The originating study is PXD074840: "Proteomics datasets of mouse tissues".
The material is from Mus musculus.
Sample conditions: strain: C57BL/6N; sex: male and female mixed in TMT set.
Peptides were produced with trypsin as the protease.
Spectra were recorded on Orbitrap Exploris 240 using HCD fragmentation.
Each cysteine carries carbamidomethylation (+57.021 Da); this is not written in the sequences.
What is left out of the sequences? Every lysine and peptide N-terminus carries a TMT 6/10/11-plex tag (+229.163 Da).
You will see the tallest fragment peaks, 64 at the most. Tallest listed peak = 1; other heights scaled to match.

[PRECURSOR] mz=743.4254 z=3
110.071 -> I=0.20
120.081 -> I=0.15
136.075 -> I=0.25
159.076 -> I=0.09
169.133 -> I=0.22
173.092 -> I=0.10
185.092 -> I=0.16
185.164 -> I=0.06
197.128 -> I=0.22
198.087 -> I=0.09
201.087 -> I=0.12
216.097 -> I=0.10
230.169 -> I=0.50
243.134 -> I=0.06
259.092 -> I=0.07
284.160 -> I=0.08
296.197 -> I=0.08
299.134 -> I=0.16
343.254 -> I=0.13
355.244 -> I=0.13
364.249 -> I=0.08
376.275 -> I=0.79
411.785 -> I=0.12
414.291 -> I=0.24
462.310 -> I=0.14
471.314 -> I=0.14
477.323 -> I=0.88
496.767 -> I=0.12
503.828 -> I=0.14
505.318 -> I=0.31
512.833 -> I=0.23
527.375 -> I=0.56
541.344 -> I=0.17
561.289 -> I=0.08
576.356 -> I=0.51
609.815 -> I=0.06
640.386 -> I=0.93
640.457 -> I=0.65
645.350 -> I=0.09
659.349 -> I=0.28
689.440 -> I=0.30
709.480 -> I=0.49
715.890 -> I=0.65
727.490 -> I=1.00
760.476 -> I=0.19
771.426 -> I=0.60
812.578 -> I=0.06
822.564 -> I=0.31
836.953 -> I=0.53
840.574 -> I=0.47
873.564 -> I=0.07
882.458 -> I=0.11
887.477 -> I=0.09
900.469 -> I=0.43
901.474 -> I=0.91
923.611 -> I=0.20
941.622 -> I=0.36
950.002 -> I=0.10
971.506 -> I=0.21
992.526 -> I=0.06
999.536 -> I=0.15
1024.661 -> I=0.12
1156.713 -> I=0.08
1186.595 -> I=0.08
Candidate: LALLSLTTGGTAEMYTK
Estimated probability: 99%
Mods: only the fixed ones; Formula: C94[13C]8H172N20[15N]2O30S; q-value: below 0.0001; From protein: Ribosyldihydronicotinamide dehydrogenase [quinone] (Nqo2, Q9JI75); Location: 142-158; Protein's organism: Mus musculus; Measured neutral mass: 2227.254 Da; Order not fixed by the main ion series: none
Interpreted peaks:
110.071 -> I=0.20 [none]
120.081 -> I=0.15 [none]
136.075 -> I=0.25 [immonium Y]
159.076 -> I=0.09 [int TG]
169.133 -> I=0.22 [none]
173.092 -> I=0.10 [int TA]
185.092 -> I=0.16 [none]
185.164 -> I=0.06 [none]
197.128 -> I=0.22 [none]
198.087 -> I=0.09 [int TGG-H2O]
201.087 -> I=0.12 [int AE]
216.097 -> I=0.10 [int TGG]
230.169 -> I=0.50 [whole tag]
243.134 -> I=0.06 [none]
259.092 -> I=0.07 [none]
284.160 -> I=0.08 [none]
296.197 -> I=0.08 [none]
299.134 -> I=0.16 [none]
343.254 -> I=0.13 [b1]
355.244 -> I=0.13 [none]
364.249 -> I=0.08 [none]
376.275 -> I=0.79 [y1]
411.785 -> I=0.12 [none]
414.291 -> I=0.24 [b2]
462.310 -> I=0.14 [none]
471.314 -> I=0.14 [none]
477.323 -> I=0.88 [y2]
496.767 -> I=0.12 [none]
503.828 -> I=0.14 [none]
505.318 -> I=0.31 [none]
512.833 -> I=0.23 [none]
527.375 -> I=0.56 [b3]
541.344 -> I=0.17 [none]
561.289 -> I=0.08 [none]
576.356 -> I=0.51 [none]
609.815 -> I=0.06 [none]
640.386 -> I=0.93 [y3]
640.457 -> I=0.65 [b4]
645.350 -> I=0.09 [none]
659.349 -> I=0.28 [none]
689.440 -> I=0.30 [none]
709.480 -> I=0.49 [b5-H2O]
715.890 -> I=0.65 [none]
727.490 -> I=1.00 [b5]
760.476 -> I=0.19 [none]
771.426 -> I=0.60 [y4]
812.578 -> I=0.06 [a6]
822.564 -> I=0.31 [b6-H2O]
836.953 -> I=0.53 [none]
840.574 -> I=0.47 [b6]
873.564 -> I=0.07 [none]
882.458 -> I=0.11 [y5-H2O]
887.477 -> I=0.09 [none]
900.469 -> I=0.43 [y5]
901.474 -> I=0.91 [none]
923.611 -> I=0.20 [b7-H2O]
941.622 -> I=0.36 [b7]
950.002 -> I=0.10 [none]
971.506 -> I=0.21 [y6]
992.526 -> I=0.06 [none]
999.536 -> I=0.15 [none]
1024.661 -> I=0.12 [b8-H2O]
1156.713 -> I=0.08 [b10]
1186.595 -> I=0.08 [y9]